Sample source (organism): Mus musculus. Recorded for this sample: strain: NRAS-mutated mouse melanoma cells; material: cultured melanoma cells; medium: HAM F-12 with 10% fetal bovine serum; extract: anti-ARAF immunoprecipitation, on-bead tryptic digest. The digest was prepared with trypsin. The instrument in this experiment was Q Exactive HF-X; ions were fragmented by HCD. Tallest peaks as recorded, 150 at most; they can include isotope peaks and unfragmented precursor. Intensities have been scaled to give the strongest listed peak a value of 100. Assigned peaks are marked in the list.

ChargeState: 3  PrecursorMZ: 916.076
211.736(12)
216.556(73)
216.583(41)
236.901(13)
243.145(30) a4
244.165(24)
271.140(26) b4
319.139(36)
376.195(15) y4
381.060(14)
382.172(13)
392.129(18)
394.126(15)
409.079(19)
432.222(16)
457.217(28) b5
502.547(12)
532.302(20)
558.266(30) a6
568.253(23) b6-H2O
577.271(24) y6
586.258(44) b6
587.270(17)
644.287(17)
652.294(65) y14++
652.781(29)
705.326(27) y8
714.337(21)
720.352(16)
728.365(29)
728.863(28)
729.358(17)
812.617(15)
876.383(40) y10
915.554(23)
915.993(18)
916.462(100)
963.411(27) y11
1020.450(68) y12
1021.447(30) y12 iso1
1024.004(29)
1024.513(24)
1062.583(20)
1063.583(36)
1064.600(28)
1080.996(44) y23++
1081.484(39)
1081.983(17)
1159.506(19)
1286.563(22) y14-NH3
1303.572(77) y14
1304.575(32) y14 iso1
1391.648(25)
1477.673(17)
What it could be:
- GGGVWEPGTVNSQSSPWGSGNGANSGGSR (90%)
Mods: none | Molecular formula: C113H168N38O43 | Cleavages seen: 10 of 28 | From protein: Trinucleotide repeat-containing gene 6A protein (Tnrc6a, Q3UHK8) | Position in protein: 555-583 | Organism: Mus musculus | Measured neutral mass: 2745.206 Da